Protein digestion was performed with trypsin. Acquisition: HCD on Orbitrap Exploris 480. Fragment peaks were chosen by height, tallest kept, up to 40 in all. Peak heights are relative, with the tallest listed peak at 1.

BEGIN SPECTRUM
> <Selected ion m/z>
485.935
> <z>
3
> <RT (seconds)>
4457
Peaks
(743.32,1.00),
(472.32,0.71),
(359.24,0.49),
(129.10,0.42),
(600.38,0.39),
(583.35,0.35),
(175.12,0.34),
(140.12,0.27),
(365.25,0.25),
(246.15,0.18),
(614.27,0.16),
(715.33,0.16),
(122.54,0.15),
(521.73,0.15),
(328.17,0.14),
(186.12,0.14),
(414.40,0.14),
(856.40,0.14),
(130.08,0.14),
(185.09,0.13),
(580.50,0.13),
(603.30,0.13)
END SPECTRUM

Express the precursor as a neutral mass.
Evaluating 3 × (m/z − 1.00728) gives 1454.783 Da.

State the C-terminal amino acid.
Arginine, symbol R.

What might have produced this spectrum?
AQREEELQLLAR
Conf.: 99%
Other candidates: -

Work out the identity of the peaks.
175.12 y1, 246.15 y2, 359.24 y3, 472.32 y4, 583.35 y5-NH3, 600.38 y5, 715.33 a6, 743.32 b6, 856.40 b7

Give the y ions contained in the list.
y1, y2, y3, y4 and y5.

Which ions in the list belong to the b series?
b6 and b7.